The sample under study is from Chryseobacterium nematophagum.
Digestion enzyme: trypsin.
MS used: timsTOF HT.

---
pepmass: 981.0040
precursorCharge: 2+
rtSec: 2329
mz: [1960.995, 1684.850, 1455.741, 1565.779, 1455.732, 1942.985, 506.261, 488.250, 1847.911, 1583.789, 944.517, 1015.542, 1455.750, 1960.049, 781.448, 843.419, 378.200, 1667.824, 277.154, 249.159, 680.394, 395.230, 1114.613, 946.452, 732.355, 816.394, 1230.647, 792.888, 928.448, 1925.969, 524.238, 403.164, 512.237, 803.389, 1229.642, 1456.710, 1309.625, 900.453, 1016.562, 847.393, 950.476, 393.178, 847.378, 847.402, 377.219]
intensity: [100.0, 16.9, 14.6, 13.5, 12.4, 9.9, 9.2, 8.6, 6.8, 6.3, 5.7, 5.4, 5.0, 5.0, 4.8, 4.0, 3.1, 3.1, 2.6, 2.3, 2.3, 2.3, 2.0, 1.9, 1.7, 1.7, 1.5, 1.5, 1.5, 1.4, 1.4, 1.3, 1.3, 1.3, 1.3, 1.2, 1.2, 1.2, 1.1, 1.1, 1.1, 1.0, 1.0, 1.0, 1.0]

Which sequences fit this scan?
- LYTQPEDVAYTYEKLK	99%

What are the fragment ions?
a_2+ at 249.159, b_2+ at 277.154, b_3+ at 378.200, YTQ internal at 393.178, b_4-H2O+ at 488.250, b_4+ at 506.261, PEDVA internal at 512.237, y_5+ at 680.394, b_6+ at 732.355, y_6+ at 781.448, b_7+ at 847.378, b_8-H2O+ at 928.448, y_7+ at 944.517, b_8+ at 946.452, y_8+ at 1015.542, y_9+ at 1114.613, y_10+ at 1229.642, y_10+ 13C at 1230.647, y_12+ at 1455.741, y_13-H2O+ at 1565.779, y_13+ at 1583.789, y_14-NH3+ at 1667.824, y_14+ at 1684.850, y_15+ at 1847.911, precursor+ at 1960.995

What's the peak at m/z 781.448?
What appears at m/z 781.448 is y_6+, namely the last 6 residues (TYEKLK), charge 1+.

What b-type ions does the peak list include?
b2, b3, b4, b6, b7 and b8.